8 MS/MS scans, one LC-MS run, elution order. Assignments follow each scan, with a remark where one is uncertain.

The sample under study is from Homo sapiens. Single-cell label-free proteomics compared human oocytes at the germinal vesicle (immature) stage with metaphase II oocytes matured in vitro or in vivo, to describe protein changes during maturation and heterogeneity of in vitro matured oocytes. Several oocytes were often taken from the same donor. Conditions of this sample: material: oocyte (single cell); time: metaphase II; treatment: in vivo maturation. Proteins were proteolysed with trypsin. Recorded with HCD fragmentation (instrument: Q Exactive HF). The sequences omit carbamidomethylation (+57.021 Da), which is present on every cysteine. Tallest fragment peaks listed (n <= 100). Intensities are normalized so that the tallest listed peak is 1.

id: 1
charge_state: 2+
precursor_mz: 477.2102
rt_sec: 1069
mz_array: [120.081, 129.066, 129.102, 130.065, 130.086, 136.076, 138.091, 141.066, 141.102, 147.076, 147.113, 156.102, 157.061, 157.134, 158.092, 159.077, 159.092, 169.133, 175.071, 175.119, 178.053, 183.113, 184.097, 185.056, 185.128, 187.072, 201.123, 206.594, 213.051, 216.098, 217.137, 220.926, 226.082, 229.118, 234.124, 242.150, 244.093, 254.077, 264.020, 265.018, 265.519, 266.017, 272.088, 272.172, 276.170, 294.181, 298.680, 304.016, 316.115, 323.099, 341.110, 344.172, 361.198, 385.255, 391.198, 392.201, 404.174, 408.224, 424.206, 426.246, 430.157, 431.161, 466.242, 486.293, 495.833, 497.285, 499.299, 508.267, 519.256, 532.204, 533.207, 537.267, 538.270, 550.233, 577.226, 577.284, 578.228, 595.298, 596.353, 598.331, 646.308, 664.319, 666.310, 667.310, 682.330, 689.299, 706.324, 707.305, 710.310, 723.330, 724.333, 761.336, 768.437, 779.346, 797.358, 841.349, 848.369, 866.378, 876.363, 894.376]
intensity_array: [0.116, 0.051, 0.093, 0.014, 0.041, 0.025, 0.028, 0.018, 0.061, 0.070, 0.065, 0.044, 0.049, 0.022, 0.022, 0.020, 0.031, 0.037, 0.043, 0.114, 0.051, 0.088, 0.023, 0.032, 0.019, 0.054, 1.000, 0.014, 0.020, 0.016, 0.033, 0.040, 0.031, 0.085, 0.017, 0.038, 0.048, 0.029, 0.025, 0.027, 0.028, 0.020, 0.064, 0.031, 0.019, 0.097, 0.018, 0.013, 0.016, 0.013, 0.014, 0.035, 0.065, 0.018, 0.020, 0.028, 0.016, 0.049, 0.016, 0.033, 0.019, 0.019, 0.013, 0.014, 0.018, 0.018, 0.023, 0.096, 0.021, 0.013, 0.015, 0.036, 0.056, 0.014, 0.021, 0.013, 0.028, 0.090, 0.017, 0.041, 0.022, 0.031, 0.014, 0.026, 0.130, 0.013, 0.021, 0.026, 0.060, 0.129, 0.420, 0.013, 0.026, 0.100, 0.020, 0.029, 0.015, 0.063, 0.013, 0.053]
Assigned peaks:
682.33: y5
120.08: Imm-F
175.12: y1
779.35: y6
508.27: y3
595.30: y4
147.08: a2
361.20: y2
272.09: b3
866.38: y7
157.06: b2-18
244.09: a3
175.07: b2
344.17: y2-17
664.32: y5-18
159.09: Imm-W
254.08: b3-18
158.09: y1-17
848.37: y7-18
341.11: b4-18
577.28: y4-18
761.34: y6-18
Ranking:
  SSD(-18.01)SSFWR, high

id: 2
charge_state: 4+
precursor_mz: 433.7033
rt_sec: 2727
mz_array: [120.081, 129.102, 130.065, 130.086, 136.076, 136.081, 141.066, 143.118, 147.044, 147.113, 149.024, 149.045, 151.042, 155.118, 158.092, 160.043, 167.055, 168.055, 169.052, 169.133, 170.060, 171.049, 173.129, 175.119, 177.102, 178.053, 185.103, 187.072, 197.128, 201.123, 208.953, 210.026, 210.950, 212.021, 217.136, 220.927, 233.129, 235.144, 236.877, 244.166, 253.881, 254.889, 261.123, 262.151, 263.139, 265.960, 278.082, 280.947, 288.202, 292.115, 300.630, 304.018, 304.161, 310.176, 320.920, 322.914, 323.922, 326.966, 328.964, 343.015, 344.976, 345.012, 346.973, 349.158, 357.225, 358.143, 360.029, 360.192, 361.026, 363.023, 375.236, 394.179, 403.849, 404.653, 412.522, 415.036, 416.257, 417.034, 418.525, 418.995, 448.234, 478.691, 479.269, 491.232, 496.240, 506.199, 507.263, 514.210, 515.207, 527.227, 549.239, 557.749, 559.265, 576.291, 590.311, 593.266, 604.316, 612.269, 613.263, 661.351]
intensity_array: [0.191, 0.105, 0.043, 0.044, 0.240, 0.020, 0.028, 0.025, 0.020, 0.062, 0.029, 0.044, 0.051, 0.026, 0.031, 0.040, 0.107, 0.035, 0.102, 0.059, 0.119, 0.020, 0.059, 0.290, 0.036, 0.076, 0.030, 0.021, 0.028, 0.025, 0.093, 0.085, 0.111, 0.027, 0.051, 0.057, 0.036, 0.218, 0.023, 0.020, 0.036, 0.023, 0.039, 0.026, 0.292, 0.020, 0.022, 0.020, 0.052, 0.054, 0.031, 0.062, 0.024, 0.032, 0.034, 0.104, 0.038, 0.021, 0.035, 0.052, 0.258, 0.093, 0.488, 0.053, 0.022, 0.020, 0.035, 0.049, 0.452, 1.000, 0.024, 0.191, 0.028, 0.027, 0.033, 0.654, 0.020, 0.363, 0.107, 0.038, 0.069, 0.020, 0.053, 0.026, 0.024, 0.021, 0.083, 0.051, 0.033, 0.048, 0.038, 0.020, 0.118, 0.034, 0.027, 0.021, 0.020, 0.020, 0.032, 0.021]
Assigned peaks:
263.14: b2
175.12: y1
136.08: Imm-Y
235.14: a2
394.18: b3
559.27: y4-17
507.26: b4
448.23: y3
479.27: a4
288.20: y2
576.29: y4
515.21: y8^2+
613.26: y10^2+
158.09: y1-17
506.20: y8-18^2+
604.32: b5
358.14: y5^2+
Ranking:
  YVMLPVADQDQCIR with an aluminium ion in place of three protons (+23.958 Da); the site is not settled, high

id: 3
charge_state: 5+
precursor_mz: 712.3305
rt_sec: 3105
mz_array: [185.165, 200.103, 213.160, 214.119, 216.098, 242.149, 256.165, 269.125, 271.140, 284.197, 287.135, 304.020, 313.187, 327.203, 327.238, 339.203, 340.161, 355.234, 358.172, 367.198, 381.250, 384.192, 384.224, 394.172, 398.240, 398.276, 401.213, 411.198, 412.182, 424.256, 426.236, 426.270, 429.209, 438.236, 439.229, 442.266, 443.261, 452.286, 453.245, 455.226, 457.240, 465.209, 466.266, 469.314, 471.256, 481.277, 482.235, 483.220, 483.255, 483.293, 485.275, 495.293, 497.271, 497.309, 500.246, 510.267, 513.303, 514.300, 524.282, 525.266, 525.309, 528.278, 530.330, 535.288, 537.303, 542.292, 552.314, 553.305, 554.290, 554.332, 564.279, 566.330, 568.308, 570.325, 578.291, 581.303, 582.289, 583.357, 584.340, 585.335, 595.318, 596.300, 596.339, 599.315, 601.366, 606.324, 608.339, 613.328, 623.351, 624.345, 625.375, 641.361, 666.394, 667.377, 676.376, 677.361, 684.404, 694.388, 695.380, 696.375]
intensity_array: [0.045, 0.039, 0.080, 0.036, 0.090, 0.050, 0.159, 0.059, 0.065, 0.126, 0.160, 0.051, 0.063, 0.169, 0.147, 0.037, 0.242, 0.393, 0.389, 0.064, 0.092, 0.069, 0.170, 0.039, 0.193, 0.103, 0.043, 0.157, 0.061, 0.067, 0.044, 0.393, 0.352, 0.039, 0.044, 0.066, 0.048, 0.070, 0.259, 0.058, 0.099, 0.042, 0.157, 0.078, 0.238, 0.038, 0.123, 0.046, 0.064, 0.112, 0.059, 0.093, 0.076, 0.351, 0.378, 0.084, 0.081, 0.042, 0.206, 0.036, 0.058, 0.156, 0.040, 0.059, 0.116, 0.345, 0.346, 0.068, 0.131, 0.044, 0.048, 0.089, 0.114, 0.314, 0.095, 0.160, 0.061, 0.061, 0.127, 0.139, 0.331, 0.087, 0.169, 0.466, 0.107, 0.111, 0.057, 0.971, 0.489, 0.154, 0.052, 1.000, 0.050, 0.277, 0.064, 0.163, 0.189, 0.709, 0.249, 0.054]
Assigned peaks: -
Ranking: no reliable match

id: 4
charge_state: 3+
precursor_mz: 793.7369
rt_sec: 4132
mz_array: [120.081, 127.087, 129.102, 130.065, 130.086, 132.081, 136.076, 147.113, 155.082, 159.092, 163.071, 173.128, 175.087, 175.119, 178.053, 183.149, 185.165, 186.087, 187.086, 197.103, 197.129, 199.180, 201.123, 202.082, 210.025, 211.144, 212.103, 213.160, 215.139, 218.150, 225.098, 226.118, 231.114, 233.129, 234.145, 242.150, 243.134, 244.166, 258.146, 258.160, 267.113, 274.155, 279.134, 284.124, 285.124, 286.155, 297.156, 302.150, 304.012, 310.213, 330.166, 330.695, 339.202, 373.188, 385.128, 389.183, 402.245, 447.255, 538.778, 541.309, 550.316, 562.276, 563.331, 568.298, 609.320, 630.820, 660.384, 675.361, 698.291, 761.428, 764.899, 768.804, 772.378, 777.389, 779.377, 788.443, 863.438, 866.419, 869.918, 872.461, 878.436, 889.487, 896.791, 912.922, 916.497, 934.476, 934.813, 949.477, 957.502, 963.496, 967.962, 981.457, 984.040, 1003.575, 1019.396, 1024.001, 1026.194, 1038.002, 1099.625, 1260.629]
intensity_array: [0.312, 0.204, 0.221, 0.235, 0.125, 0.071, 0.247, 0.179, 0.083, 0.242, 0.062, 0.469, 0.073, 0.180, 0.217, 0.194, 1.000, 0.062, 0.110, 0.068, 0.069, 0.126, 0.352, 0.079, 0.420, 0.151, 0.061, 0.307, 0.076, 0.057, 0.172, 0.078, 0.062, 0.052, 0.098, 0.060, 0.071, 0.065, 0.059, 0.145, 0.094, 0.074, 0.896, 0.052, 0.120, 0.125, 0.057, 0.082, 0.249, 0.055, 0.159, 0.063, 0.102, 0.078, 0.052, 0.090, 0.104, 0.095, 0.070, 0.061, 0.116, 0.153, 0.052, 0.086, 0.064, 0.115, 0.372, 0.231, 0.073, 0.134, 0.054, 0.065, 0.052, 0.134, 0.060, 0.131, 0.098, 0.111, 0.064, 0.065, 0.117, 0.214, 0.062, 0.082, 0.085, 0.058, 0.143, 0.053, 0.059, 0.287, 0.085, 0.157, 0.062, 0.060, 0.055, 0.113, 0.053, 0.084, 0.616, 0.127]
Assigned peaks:
173.13: a2
201.12: b2
675.36: y6
175.12: y1
330.17: b3
562.28: y5
788.44: y7
402.25: y4
916.50: y8
Ranking:
  SLEIGSNKIEDAGM(+15.99)QLLCGGLR with an M+2 precursor, high

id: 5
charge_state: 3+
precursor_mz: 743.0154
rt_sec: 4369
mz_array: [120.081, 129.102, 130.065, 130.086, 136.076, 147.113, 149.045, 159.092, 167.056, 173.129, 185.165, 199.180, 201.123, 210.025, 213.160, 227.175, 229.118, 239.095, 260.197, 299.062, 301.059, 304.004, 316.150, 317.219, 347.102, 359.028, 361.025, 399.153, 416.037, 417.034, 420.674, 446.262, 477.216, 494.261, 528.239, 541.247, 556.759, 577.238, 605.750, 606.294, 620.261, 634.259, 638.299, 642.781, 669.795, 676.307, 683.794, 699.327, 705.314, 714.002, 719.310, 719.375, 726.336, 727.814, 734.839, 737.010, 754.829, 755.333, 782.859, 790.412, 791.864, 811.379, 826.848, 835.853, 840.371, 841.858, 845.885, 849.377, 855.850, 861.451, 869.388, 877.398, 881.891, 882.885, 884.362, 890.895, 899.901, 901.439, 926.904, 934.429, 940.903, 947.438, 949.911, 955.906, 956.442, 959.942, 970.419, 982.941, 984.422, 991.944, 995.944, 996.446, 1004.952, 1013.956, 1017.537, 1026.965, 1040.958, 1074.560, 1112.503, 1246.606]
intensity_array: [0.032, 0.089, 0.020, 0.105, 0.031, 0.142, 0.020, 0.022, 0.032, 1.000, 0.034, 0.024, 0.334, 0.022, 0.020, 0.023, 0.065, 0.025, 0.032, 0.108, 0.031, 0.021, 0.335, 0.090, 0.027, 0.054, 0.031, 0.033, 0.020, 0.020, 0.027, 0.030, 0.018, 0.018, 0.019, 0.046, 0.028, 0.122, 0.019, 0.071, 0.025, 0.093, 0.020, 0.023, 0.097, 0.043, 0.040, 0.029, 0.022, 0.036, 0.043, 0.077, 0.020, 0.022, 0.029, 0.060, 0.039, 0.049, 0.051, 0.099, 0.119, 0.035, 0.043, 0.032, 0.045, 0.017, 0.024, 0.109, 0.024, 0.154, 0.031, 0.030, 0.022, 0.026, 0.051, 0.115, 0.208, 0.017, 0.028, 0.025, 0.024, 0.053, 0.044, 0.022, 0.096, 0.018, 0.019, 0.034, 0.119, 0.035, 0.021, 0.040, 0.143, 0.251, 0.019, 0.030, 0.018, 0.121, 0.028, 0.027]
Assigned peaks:
173.13: a2
316.15: b3
201.12: b2
1013.96: y20^2+
899.90: y18^2+
861.45: y8
1004.95: y20-18^2+
147.11: y1
1074.56: y11
791.86: y16^2+
890.90: y18-18^2+
849.38: y17^2+
130.09: y1-17
790.41: y7
956.44: y19^2+
317.22: y3
129.10: y1-18
719.38: y6
606.29: y5
229.12: int. LD
737.01: precursor-18^3+
947.44: y19-18^2+
782.86: y16-18^2+
840.37: y17-18^2+
676.31: y20^3+
714.00: y21^3+
260.20: y2
446.26: y4
734.84: y15^2+
699.33: y14^2+
347.10: int. CEG
642.78: y13^2+
726.34: y15-17^2+
1017.54: y10
Ranking:
  SLDLTDNALGDGGVAALCEGLK and a potassium ion in place of a proton (+37.956 Da), position not fixed by the fragments, high

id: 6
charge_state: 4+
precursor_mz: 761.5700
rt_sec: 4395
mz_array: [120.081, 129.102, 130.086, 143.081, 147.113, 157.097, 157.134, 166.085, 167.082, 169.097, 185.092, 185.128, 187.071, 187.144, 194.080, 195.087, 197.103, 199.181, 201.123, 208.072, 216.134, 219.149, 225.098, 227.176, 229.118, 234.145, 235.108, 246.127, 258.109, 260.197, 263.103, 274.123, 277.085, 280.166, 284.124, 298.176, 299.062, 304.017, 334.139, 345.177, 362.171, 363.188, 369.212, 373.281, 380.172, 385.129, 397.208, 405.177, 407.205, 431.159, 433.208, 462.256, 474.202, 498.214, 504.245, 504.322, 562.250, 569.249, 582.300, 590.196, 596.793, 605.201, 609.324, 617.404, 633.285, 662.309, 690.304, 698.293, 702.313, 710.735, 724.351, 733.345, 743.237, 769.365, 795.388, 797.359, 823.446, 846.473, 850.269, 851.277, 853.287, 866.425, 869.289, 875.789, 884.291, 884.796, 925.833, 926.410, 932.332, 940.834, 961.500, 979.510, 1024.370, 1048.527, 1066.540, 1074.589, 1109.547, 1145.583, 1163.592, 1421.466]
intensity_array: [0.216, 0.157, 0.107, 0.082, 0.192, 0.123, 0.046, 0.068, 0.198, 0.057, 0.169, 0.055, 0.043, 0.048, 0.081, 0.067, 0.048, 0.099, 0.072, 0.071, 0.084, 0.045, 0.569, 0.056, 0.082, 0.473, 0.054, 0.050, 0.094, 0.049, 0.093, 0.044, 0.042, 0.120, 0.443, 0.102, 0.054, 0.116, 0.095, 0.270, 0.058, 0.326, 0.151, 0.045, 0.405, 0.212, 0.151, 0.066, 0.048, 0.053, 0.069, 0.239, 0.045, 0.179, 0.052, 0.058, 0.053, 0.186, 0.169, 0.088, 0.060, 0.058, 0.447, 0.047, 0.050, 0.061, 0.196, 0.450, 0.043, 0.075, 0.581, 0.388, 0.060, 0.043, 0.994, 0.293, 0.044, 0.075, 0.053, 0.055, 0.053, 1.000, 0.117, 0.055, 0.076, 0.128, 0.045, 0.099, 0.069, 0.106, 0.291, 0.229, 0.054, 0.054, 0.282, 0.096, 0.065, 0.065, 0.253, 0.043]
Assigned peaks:
866.43: y8
795.39: y7
724.35: y6
225.10: b2
234.15: y2
698.29: b6
609.32: y5
284.12: int. PAD
363.19: y3
797.36: b7
961.50: y9-18
1066.54: y10
345.18: y3-18
1163.59: y11
462.26: y4
979.51: y9
120.08: Imm-F
385.13: b3
167.08: int. PS-18
147.11: y1
569.25: b5
498.21: b4
185.09: int. PS
582.30: y11^2+
129.10: y1-18
397.21: int. PADL
369.21: int. PSLA
884.80: b15^2+ isotope
157.10: int. PS-28
280.17: int. LPS-18
130.09: y1-17
940.83: b16^2+
298.18: int. LPS
926.41: b8
334.14: int. ADF
258.11: int. AAD
263.10: int. DF
216.13: y2-18
143.08: int. AA
229.12: int. EV
884.29: b15^2+
201.12: int. SL
433.21: int. ADFV
405.18: int. AADF
1145.58: y11-18
362.17: int. DFV
169.10: int. PA
185.13: int. IA
235.11: int. DF-28
1024.37: b18-17^2+
1048.53: y10-18
431.16: int. M(+15.99)PAD
246.13: int. CI-28
197.10: a2
157.13: int. IA-28
474.20: int. CIAE
274.12: int. CI
187.07: int. AD
769.37: a7
Ranking:
  SHCIAEVENDEM(+15.99)PADLPSLAADFVESK, carrying an iron(III) ion in place of three protons (+52.911 Da) at an undetermined site, high

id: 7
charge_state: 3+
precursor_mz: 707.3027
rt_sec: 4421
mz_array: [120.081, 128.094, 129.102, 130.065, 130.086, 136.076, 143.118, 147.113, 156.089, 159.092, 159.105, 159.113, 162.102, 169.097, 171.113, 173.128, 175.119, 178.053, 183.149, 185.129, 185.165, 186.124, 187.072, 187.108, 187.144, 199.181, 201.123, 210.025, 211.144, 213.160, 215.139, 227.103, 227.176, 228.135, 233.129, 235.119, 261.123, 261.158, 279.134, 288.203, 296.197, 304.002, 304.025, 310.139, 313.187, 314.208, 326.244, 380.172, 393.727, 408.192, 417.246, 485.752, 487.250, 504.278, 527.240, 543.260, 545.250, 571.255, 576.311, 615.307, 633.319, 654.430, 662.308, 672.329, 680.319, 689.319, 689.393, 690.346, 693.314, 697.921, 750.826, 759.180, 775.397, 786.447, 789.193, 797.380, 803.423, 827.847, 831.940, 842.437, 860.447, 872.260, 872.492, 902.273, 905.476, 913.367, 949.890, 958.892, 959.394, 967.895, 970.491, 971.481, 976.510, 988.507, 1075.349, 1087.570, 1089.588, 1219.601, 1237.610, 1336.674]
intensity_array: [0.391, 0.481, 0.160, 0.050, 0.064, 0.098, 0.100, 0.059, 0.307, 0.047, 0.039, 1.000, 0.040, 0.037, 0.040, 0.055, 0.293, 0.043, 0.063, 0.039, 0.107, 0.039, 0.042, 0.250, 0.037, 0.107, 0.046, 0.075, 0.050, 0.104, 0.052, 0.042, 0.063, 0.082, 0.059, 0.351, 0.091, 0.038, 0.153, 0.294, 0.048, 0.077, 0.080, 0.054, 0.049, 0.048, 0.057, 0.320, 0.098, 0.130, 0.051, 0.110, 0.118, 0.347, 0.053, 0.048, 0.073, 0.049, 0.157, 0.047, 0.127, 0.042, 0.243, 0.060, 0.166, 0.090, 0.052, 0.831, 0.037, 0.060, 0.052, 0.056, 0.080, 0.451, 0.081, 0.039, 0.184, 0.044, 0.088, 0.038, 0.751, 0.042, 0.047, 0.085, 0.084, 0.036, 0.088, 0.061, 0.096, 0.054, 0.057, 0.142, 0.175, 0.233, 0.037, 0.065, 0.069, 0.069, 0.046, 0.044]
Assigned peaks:
159.11: a2
690.35: y6
860.45: y8
120.08: Imm-F
504.28: y4
288.20: y2
175.12: y1
187.11: b2
988.51: y9
803.42: y7
971.48: y9-17
633.32: y5
487.25: y4-17
485.75: y9-18^2+
143.12: int. GL-28
902.27: b8
228.14: int. VQ
789.19: b7
1087.57: y10
672.33: y6-18
970.49: y9-18
417.25: y3
615.31: y5-18
187.07: int. GE
171.11: int. GL
842.44: y8-18
169.10: b2-18
Ranking:
  SVFDGDDLMVQGLGESELR with an iron(III) ion in place of three protons (+52.911 Da) (unlocalised), high

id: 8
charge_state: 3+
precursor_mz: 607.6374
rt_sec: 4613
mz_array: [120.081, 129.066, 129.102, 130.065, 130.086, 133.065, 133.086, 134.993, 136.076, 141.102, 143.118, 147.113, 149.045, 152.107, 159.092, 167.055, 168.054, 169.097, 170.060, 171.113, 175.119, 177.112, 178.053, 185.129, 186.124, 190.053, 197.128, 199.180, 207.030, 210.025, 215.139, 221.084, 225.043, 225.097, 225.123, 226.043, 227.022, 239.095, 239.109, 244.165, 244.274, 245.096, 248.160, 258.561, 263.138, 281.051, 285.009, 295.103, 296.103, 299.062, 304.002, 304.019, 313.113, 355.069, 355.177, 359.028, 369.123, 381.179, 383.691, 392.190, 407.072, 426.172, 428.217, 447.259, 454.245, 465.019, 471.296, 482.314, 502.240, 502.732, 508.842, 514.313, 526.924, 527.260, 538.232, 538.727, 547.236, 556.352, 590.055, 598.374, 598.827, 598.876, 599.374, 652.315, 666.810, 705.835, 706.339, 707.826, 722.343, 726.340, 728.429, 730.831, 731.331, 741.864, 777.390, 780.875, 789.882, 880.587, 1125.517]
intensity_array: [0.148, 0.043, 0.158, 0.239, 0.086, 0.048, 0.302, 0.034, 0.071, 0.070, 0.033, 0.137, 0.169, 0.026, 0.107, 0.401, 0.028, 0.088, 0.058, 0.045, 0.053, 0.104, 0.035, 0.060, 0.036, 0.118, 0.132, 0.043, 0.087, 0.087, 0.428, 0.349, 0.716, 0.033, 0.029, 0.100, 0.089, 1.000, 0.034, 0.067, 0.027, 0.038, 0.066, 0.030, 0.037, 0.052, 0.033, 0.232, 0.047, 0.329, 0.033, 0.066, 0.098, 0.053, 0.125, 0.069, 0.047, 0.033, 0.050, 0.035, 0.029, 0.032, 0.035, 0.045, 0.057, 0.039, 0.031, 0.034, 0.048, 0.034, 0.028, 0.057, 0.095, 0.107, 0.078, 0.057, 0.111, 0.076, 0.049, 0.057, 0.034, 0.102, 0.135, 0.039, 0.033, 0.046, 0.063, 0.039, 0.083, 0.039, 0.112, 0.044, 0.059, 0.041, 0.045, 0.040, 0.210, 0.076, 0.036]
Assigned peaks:
215.14: a2
789.88: y14^2+
129.10: y1-18
120.08: Imm-F
147.11: y1
728.43: y7
159.09: Imm-W
527.26: y14^3+ isotope
526.92: y14^3+
130.09: y1-17
248.16: y2
706.34: y12^2+ isotope
705.84: y12^2+
780.88: y14-18^2+
1125.52: y10
471.30: y4-18
225.12: b2-18
Ranking:
  EIPAWVPFDPAAQITK and a potassium ion in place of a proton (+37.956 Da), position not fixed by the fragments, very low